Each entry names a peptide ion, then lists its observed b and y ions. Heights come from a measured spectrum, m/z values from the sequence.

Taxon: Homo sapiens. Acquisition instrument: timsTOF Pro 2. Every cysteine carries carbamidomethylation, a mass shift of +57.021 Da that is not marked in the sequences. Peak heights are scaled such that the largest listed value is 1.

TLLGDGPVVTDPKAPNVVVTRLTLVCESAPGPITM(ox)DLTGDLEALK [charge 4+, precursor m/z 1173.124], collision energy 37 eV
```text
{260.197, 0.652} = y2
{328.223, 0.652} = b3
{385.245, 0.399} = b4
{661.829, 0.657} = y12^2+
{688.388, 0.298} = y6
{745.409, 0.405} = y7
{843.935, 1.000} = y16^2+
{846.457, 0.056} = y8
{852.483, 0.354} = b9
{879.453, 0.129} = y17^2+
{959.541, 0.708} = y9
{1068.557, 0.494} = b11
{1074.568, 0.309} = y10
{1122.141, 0.253} = b22^2+
{1165.610, 0.674} = b12
{1172.665, 0.708} = b23^2+
{1173.582, 0.859} = y22^2+
{1221.603, 0.657} = y11
{1322.651, 0.376} = y12
{1423.278, 0.393} = b27^2+
{1435.735, 0.657} = y13
{1502.313, 0.337} = b29^2+
{1686.862, 0.180} = y16
```

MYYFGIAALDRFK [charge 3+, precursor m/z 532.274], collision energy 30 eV
```text
{295.111, 0.849} = b2
{410.737, 0.645} = y7^2+
{565.309, 0.533} = y4
{650.856, 1.000} = y11^2+
{678.393, 0.059} = y5
{732.388, 0.849} = y12^2+
{749.430, 0.671} = y6
{820.468, 0.625} = y7
{990.573, 0.520} = y9
{1137.641, 0.355} = y10
```

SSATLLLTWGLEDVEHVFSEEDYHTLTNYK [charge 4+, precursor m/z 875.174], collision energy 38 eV
```text
{347.156, 0.598} = b4
{424.219, 0.695} = y3
{460.240, 0.762} = b5
{520.264, 0.768} = y8^2+
{525.267, 0.238} = y4
{573.324, 0.732} = b6
{577.777, 0.585} = y9^2+
{686.408, 0.567} = b7
{739.398, 0.604} = y6
{787.456, 0.677} = b8
{876.457, 0.799} = y7
{973.535, 0.598} = b9
{1006.455, 0.835} = y16^2+
{1030.557, 0.360} = b10
{1055.990, 0.542} = y17^2+
{1113.503, 0.488} = y18^2+
{1178.024, 0.695} = y19^2+
{1234.566, 0.896} = y20^2+
{1263.077, 0.708} = y21^2+
{1283.590, 1.000} = y10
{1356.117, 0.146} = y22^2+
{1406.641, 0.555} = y23^2+
```

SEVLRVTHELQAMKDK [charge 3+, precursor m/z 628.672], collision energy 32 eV
```text
{461.759, 0.663} = b8^2+
{481.752, 0.687} = y8^2+
{521.275, 0.524} = y4
{526.280, 0.783} = b9^2+
{582.822, 1.000} = b10^2+
{592.312, 0.645} = y5
{600.806, 0.639} = y10^2+
{646.852, 0.500} = b11^2+
{682.370, 0.753} = b12^2+
{720.371, 0.500} = y6
{728.390, 0.584} = y12^2+
{747.890, 0.265} = b13^2+
{784.932, 0.349} = y13^2+
{785.452, 0.723} = b7
{833.455, 0.964} = y7
{834.467, 0.482} = y14^2+
{869.451, 0.548} = b15^2+
{922.510, 0.319} = b8
{962.498, 0.331} = y8
{1051.553, 0.313} = b9
{1164.637, 0.361} = b10
{1292.696, 0.211} = b11
```

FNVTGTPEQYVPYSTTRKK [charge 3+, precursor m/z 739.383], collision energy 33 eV
```text
{262.119, 0.551} = b2
{361.187, 0.273} = b3
{462.235, 0.540} = b4
{490.780, 1.000} = y8^2+
{519.256, 0.284} = b5
{620.304, 0.625} = b6
{717.357, 0.739} = b7
{720.436, 0.312} = y6
{798.923, 0.625} = y13^2+
{849.446, 0.523} = y14^2+
{877.957, 0.778} = y15^2+
{928.481, 0.659} = y16^2+
{974.458, 0.756} = b9
{978.015, 0.409} = y17^2+
{980.552, 0.659} = y8
{1035.037, 0.580} = y18^2+
{1079.621, 0.403} = y9
{1137.521, 0.540} = b10
{1236.589, 0.358} = b11
```

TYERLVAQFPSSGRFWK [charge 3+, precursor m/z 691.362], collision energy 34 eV
```text
{333.192, 0.209} = y2
{417.229, 0.417} = b7^2+
{481.259, 0.448} = b8^2+
{482.754, 0.404} = y8^2+
{550.262, 0.273} = b4
{554.793, 0.242} = b9^2+
{556.288, 0.283} = y9^2+
{620.317, 0.219} = y10^2+
{636.362, 0.239} = y4
{693.383, 0.579} = y5
{705.370, 0.384} = y12^2+
{762.414, 0.690} = b6
{780.415, 0.205} = y6
{833.452, 0.545} = b7
{839.962, 0.448} = y14^2+
{867.447, 0.377} = y7
{870.447, 0.202} = b15^2+
{904.484, 0.151} = y15^2+
{961.510, 0.340} = b8
{963.487, 0.367} = b16^2+
{964.500, 1.000} = y8
{1108.579, 0.104} = b9
{1111.568, 0.084} = y9
```